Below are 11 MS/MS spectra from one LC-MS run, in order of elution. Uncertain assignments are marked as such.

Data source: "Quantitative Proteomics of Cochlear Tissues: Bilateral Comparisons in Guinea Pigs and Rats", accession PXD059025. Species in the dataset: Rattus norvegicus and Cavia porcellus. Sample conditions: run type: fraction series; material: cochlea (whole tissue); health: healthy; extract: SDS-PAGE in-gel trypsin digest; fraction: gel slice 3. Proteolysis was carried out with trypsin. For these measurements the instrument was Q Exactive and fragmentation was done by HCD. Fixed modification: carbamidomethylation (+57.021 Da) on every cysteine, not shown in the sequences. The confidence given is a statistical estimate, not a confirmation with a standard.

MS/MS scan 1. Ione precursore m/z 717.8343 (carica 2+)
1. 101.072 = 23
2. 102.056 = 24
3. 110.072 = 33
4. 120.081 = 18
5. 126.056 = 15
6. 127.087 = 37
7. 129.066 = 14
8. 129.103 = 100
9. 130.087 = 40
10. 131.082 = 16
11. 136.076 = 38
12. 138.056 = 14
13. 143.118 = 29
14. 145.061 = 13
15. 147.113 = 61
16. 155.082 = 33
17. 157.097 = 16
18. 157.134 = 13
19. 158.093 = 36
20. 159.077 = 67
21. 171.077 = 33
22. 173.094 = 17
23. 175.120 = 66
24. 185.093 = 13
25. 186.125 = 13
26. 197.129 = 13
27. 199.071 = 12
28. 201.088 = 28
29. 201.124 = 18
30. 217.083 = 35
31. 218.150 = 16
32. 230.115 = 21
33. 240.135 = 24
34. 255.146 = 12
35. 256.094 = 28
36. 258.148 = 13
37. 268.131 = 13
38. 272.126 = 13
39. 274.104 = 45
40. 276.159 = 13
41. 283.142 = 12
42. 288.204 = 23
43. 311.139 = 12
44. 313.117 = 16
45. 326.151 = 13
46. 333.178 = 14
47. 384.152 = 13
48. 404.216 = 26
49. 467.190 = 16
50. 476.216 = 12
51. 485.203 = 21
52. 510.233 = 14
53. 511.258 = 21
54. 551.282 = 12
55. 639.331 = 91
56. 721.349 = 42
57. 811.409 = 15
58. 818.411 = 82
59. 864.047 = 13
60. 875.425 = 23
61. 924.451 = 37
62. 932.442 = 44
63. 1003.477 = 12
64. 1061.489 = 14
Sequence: TGDTGAGGPP[+15.9949]GFAGEK (75%)
Neutral mass: 1433.654 Da
Fragment annotation: 147.113 (y1+), 276.159 (y2+), 333.178 (y3+), 404.216 (y4+), 551.282 (y5+), 721.349 (y7+), 818.411 (y8+), 875.425 (y9+), 932.442 (y10+), 1003.477 (y11+), 159.077 (b2+), 274.104 (b3+), 129.103 (y1-H2O+), 130.087 (y1-NH3+), 258.148 (y2-H2O+), 256.094 (b3-H2O+), 485.203 (b6-H2O+), 131.082 (a2+), 230.115 (int. TGA), 268.131 (int. GPP[+15.9949]), 283.142 (int. AGGP), 102.056 (E immonium), 120.081 (F immonium)

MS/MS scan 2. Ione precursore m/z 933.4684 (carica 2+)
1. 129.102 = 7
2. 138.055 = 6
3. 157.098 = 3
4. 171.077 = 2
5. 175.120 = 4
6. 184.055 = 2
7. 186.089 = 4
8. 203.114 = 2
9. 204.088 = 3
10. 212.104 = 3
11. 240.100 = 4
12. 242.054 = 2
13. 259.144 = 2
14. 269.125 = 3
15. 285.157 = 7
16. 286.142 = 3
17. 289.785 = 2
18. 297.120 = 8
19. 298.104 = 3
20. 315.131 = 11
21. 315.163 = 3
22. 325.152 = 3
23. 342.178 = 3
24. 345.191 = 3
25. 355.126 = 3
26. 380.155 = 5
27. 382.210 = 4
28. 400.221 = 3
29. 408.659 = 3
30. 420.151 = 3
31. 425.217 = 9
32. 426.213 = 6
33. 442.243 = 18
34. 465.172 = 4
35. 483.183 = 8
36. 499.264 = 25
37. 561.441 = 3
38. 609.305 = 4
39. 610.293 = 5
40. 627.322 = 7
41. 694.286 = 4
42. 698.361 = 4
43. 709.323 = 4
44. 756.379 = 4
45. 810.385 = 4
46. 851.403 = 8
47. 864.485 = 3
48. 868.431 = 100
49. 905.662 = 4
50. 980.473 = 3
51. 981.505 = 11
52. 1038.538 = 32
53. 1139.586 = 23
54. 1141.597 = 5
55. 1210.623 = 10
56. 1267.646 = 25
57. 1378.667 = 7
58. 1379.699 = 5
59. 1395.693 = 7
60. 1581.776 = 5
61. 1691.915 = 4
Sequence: GVQGEQGATGLP[+15.9949]GAQGPP[+15.9949]GR (70%)
Neutral mass: 1864.922 Da
Fragment annotation: 175.120 (y1+), 345.191 (y3+), 442.243 (y4+), 499.264 (y5+), 627.322 (y6+), 698.361 (y7+), 868.431 (y9+), 1038.538 (y11+), 1139.586 (y12+), 1210.623 (y13+), 1267.646 (y14+), 1395.693 (y15+), 1581.776 (y17+), 157.098 (b2+), 285.157 (b3+), 342.178 (b4+), 425.217 (y4-NH3+), 610.293 (y6-NH3+), 851.403 (y9-NH3+), 1378.667 (y15-NH3+), 325.152 (b4-NH3+), 709.323 (b8-H2O+), 810.385 (b9-H2O+), 129.102 (a2+), 171.077 (int. P[+15.9949]G), 186.089 (int. QG), 297.120 (int. QGE-H2O), 315.131 (int. QGE)

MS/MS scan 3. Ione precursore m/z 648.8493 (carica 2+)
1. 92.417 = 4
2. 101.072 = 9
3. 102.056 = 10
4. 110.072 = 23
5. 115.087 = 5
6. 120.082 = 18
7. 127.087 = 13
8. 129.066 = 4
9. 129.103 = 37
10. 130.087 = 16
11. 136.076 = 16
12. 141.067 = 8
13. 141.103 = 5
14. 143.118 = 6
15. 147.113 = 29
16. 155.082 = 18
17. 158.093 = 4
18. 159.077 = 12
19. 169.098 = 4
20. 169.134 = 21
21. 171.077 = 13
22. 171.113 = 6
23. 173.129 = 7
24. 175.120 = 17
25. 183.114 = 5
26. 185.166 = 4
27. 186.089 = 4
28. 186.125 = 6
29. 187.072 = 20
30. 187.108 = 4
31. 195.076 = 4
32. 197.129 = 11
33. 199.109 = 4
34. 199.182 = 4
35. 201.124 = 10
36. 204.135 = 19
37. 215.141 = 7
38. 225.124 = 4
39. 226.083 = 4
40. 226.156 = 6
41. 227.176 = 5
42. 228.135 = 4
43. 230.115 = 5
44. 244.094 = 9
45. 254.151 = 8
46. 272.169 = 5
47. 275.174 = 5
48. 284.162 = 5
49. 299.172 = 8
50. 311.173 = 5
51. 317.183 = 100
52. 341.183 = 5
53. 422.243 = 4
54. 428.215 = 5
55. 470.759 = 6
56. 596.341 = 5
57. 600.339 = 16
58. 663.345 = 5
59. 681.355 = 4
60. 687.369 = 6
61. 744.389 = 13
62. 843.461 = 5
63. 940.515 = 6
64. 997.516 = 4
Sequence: GEIGPVGSP[+15.9949]GIP[+15.9949]GK (70%)
Neutral mass: 1295.684 Da
Fragment annotation: 147.113 (y1+), 204.135 (y2+), 317.183 (y3+), 600.339 (y6+), 687.369 (y7+), 744.389 (y8+), 843.461 (y9+), 940.515 (y10+), 470.759 (y10++), 187.072 (b2+), 129.103 (y1-H2O+), 130.087 (y1-NH3+), 186.125 (y2-H2O+), 187.108 (y2-NH3+), 299.172 (y3-H2O+), 159.077 (a2+), 254.151 (int. GPV), 284.162 (int. P[+15.9949]GI), 311.173 (int. GPVG), 341.183 (int. PVGS), 102.056 (E immonium)

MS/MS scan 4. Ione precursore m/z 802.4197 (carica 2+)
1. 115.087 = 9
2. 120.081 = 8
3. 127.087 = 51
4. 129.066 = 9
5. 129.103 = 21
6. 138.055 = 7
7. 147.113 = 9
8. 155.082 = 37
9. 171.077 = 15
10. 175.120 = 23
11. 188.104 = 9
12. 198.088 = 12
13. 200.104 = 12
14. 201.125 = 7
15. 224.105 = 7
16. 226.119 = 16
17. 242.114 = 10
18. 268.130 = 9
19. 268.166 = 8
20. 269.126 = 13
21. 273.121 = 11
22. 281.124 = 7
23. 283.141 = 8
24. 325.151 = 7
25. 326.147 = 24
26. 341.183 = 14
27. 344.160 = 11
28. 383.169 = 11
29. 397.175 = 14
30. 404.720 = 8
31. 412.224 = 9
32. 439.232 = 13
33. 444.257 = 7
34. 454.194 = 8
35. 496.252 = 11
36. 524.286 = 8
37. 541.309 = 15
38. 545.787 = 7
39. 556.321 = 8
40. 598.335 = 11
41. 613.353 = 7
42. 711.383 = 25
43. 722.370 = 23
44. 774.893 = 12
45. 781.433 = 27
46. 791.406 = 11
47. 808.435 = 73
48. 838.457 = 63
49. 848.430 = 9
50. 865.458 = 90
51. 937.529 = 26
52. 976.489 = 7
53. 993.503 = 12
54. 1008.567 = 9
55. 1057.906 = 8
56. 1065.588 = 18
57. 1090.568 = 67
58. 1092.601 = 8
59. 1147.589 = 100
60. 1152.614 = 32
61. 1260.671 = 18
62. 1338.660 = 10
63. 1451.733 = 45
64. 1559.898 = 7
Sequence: GSAGALGPQGPP[+15.9949]GPP[+15.9949]GVR (75%)
Neutral mass: 1602.825 Da
Fragment annotation: 175.120 (y1+), 444.257 (y4+), 541.309 (y5+), 598.335 (y6+), 711.383 (y7+), 808.435 (y8+), 865.458 (y9+), 993.503 (y10+), 1090.568 (y11+), 545.787 (y11++), 1147.589 (y12+), 1260.671 (y13+), 273.121 (b4+), 344.160 (b5+), 524.286 (y5-NH3+), 791.406 (y8-NH3+), 848.430 (y9-NH3+), 976.489 (y10-NH3+), 198.088 (b3-H2O+), 326.147 (b5-H2O+), 439.232 (b6-H2O+), 496.252 (b7-H2O+), 188.104 (a3+), 127.087 (int. GP-CO), 129.066 (int. AG), 155.082 (int. GP), 171.077 (int. P[+15.9949]G), 200.104 (int. AGA), 226.119 (int. PQ), 268.130 (int. GPP[+15.9949]), 268.166 (int. LGP), 283.141 (int. GPQ), 325.151 (int. GPP[+15.9949]G)

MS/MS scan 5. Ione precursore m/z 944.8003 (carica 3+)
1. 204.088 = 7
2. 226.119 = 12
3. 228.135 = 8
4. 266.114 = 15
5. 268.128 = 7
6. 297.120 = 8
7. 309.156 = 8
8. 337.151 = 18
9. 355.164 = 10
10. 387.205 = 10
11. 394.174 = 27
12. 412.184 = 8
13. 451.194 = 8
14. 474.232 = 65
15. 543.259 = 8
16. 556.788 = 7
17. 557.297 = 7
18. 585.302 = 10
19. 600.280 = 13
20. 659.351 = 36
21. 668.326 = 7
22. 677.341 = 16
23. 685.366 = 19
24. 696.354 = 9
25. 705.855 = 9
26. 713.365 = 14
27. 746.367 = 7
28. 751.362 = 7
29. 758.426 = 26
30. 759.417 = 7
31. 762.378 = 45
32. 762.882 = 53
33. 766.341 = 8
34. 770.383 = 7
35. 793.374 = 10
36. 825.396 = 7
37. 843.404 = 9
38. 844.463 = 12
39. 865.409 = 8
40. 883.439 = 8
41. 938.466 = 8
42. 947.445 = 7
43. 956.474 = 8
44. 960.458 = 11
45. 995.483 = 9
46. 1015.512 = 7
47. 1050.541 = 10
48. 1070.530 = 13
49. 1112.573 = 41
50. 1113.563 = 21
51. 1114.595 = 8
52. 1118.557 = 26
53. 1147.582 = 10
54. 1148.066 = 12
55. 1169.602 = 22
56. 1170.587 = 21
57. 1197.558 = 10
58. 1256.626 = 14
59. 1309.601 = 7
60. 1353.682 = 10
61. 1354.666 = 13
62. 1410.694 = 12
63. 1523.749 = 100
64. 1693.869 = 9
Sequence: GEQGPAGPP[+15.9949]GFQGLP[+15.9949]GPSGPAGEVGKP[+15.9949]GER (35%)
Neutral mass: 2831.379 Da
Fragment annotation: 474.232 (y4+), 659.351 (y6+), 758.426 (y7+), 1015.512 (y10+), 1112.573 (y11+), 556.788 (y11++), 1169.602 (y12+), 585.302 (y12++), 1256.626 (y13+), 1353.682 (y14+), 677.341 (y14++), 1410.694 (y15+), 705.855 (y15++), 1523.749 (y16+), 762.378 (y16++), 1693.869 (y18+), 1118.557 (y23++), 297.120 (b3-H2O+), 451.194 (b5-H2O+), 226.119 (int. GPA), 268.128 (int. GPP[+15.9949]), 355.164 (int. P[+15.9949]GPS), 412.184 (int. EQGP), 543.259 (int. PP[+15.9949]GFQ), 600.280 (int. PP[+15.9949]GFQG), 762.882 (y16++ 13C)

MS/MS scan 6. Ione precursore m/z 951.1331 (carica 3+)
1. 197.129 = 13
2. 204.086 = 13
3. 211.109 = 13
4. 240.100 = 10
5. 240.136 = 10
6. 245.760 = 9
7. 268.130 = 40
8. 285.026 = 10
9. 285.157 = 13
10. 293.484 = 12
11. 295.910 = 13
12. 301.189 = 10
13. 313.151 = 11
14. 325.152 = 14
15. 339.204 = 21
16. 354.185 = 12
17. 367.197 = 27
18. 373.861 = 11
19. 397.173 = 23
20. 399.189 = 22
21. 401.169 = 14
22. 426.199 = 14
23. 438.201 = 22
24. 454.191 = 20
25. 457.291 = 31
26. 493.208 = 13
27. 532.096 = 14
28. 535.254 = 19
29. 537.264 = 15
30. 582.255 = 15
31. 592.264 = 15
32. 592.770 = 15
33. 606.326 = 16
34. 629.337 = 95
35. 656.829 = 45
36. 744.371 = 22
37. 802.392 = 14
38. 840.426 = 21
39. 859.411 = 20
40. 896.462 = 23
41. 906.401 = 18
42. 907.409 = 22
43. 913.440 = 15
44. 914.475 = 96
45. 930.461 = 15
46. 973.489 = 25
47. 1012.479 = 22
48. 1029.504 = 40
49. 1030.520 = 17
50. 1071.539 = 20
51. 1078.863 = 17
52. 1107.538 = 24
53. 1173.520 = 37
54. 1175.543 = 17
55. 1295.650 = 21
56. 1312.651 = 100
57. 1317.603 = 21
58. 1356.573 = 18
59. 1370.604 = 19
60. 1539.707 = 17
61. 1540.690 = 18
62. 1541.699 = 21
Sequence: GP[+15.9949]PGEQGPP[+15.9949]GP[+15.9949]PGP[+15.9949]PGVP[+15.9949]GIDGIDGDRGPK (5%); or GP[+15.9949]PGEQGP[+15.9949]PGPP[+15.9949]GP[+15.9949]PGVP[+15.9949]GIDGIDGDRGPK (5%); or GP[+15.9949]PGEQGP[+15.9949]PGP[+15.9949]PGPP[+15.9949]GVP[+15.9949]GIDGIDGDRGPK (5%); or GPP[+15.9949]GEQGP[+15.9949]PGP[+15.9949]PGP[+15.9949]PGVP[+15.9949]GIDGIDGDRGPK (5%)
Localization is not certain.
Neutral mass: 2850.377 Da
Fragment annotation for the first candidate: 301.189 (y3+), 457.291 (y4+), 629.337 (y6+), 744.371 (y7+), 914.475 (y9+), 1029.504 (y10+), 1312.651 (y13+), 656.829 (y13++), 973.489 (y20++), 268.130 (b3+), 325.152 (b4+), 454.191 (b5+), 582.255 (b6+), 906.401 (b10+), 1173.520 (b13+), 1539.707 (b17+), 840.426 (y8-NH3+), 896.462 (y9-H2O+), 1012.479 (y10-NH3+), 240.136 (a3+), 426.199 (a5+), 211.109 (int. P[+15.9949]P), 367.197 (int. P[+15.9949]PGV), 397.173 (int. P[+15.9949]PGE), 399.189 (int. P[+15.9949]GID), 401.169 (int. DGID), 438.201 (int. P[+15.9949]GP[+15.9949]PG), 535.254 (int. PP[+15.9949]GP[+15.9949]PG)

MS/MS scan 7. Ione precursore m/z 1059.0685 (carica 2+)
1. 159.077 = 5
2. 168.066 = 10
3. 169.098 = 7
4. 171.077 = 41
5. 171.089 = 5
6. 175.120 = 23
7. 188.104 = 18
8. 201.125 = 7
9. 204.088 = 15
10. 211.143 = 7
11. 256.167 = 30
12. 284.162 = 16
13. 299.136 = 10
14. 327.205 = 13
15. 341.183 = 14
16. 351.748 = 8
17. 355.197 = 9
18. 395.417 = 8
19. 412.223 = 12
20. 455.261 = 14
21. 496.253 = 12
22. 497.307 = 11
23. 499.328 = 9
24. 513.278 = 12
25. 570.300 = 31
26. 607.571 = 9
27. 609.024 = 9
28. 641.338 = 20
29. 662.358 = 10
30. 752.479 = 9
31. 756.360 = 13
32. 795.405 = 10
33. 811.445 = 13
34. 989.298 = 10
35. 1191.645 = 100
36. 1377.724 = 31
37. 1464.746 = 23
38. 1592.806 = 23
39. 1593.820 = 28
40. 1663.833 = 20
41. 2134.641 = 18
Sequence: GLP[+15.9949]GIAGASGEP[+15.9949]GPLGLAGPP[+15.9949]GAR (65%)
Neutral mass: 2116.122 Da
Fragment annotation: 175.120 (y1+), 513.278 (y5+), 570.300 (y6+), 641.338 (y7+), 811.445 (y9+), 1191.645 (y13+), 1377.724 (y15+), 1464.746 (y16+), 1592.806 (y18+), 1663.833 (y19+), 284.162 (b3+), 341.183 (b4+), 496.253 (y5-NH3+), 256.167 (a3+), 159.077 (int. AS), 171.077 (int. P[+15.9949]G), 211.143 (int. PL), 355.197 (int. P[+15.9949]GIA), 412.223 (int. P[+15.9949]GIAG), 1593.820 (y18+ 13C)

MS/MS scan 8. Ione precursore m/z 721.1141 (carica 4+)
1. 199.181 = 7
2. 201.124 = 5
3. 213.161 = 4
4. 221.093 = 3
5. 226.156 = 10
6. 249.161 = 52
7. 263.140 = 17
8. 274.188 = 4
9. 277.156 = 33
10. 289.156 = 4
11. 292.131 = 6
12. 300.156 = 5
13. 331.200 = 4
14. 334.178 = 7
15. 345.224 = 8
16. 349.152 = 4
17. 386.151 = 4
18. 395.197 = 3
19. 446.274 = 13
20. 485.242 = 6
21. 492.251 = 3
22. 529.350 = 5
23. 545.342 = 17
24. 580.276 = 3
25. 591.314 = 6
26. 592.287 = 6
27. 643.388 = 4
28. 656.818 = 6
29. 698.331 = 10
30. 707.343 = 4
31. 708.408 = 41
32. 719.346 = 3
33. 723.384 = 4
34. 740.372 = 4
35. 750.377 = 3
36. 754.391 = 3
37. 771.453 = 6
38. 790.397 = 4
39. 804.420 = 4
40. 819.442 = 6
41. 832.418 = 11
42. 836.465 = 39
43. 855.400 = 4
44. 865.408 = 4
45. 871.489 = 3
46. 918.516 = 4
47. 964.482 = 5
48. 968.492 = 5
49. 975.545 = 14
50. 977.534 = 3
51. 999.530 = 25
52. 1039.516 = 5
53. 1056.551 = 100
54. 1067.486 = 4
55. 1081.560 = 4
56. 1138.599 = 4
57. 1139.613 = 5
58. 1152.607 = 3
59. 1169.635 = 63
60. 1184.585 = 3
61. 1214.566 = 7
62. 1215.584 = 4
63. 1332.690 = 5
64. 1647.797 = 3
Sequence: KYEAVYGNQFTPCQLLLDHANSPSK via the M+1 peak (85%)
Elemental formula: C128H194N34O40S
Source protein: Trifunctional enzyme subunit alpha, mitochondrial (HADHA, H0V6P1)
Residues: 735-759
Neutral mass: 2880.427 Da (M+1 peak)
Fragment annotation: 331.200 (y3+), 740.372 (y7+), 855.400 (y8+), 968.492 (y9+), 1081.560 (y10+), 790.397 (y14++), 492.251 (b4+), 591.314 (b5+), 754.391 (b6+), 832.418 (y15-NH3++), 592.287 (b10-NH3++)

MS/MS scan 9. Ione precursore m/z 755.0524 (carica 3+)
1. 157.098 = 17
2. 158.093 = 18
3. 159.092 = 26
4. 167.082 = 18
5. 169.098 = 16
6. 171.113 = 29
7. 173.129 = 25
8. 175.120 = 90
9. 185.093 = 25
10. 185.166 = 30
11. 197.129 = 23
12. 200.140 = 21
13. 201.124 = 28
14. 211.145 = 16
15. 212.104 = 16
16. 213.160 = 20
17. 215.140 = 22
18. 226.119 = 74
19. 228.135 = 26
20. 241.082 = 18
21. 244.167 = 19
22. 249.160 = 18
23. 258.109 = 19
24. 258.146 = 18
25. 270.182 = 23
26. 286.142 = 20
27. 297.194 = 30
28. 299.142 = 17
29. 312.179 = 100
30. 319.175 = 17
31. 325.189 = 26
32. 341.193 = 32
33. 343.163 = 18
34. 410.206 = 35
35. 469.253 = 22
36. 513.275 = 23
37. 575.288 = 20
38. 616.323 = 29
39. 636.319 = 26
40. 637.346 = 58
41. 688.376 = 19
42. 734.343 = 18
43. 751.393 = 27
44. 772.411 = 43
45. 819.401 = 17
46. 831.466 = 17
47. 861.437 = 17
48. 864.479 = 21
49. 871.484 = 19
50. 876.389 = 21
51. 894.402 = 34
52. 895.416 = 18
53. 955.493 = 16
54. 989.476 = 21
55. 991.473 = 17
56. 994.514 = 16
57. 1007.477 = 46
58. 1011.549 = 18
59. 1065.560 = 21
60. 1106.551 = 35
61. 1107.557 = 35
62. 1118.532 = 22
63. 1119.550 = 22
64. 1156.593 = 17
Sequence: EGAIHQEELVYELNPLDHR via the M+1 peak (99%)
Elemental formula: C99H152N28O33
Source protein: Complement C4 (C4, P19069)
Residues: 933-951
Neutral mass: 2262.135 Da (M+1 peak)
Fragment annotation: 175.120 (y1+), 312.179 (y2+), 637.346 (y5+), 319.175 (y5++), 751.393 (y6+), 864.479 (y7+), 1156.593 (y9+), 258.109 (b3+), 636.319 (b6+), 894.402 (b8+), 1007.477 (b9+), 1106.551 (b10+), 158.093 (y1-NH3+), 994.514 (y16-NH3++), 876.389 (b8-H2O+), 989.476 (b9-H2O+), 325.189 (int. LNP), 1107.557 (b10+ 13C)

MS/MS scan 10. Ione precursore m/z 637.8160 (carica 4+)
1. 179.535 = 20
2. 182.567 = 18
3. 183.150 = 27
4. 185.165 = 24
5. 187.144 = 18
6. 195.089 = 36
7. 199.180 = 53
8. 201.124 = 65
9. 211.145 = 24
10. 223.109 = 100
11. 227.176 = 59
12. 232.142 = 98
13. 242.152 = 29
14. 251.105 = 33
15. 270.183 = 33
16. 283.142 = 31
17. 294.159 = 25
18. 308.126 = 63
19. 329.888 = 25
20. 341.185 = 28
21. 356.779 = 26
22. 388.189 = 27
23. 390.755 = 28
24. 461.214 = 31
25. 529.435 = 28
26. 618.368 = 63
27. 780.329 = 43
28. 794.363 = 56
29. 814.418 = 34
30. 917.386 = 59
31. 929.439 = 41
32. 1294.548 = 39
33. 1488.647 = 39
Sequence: SLSYGAIGVIVGHEFTHGFDNN[+0.9840]GR (85%)
Elemental formula: C113H166N32O36
Neutral mass: 2547.235 Da
Fragment annotation: 232.142 (y2+), 461.214 (y4+), 780.329 (y7+), 917.386 (y8+), 1294.548 (y11+), 1488.647 (y13+), 794.363 (y14++), 201.124 (b2+), 242.152 (int. GAI), 270.183 (int. IGV), 294.159 (int. VGH), 308.126 (int. SYG)

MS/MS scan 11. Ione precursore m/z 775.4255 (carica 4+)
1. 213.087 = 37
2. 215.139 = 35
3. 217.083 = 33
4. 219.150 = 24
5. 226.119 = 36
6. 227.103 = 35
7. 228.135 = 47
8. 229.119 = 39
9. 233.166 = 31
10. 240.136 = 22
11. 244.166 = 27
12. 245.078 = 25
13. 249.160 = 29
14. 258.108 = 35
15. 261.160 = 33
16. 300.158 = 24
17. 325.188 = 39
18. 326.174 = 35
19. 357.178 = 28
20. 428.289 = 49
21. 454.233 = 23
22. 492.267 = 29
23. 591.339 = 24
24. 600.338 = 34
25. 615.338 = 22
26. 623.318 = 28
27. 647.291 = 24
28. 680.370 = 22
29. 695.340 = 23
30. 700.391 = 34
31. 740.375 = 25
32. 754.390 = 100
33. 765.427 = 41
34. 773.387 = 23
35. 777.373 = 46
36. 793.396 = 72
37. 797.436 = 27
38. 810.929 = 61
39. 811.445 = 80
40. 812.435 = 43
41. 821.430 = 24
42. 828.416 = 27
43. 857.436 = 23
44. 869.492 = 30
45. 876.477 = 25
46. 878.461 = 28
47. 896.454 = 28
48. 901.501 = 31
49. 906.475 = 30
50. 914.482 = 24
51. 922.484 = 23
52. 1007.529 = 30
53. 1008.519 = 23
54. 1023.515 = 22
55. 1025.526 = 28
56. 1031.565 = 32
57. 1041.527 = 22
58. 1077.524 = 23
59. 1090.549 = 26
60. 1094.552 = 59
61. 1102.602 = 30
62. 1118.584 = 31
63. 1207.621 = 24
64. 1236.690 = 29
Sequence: KVADALTTAVGHLDDLPTALSTLSDVHAHK via the M+2 peak (90%)
Elemental formula: C135H222N38O45
Source protein: Hemoglobin subunit alpha (HBA, P01947)
Residues: 62-91
Neutral mass: 3097.673 Da (M+2 peak)
Fragment annotation: 492.267 (y4+), 591.339 (y5+), 793.396 (y7+), 906.475 (y8+), 1007.529 (y9+), 1094.552 (y10+), 1207.621 (y11+), 754.390 (b15++), 810.929 (b16++), 1077.524 (y10-NH3+), 228.135 (int. AVG), 258.108 (int. ADA), 357.178 (int. VADA)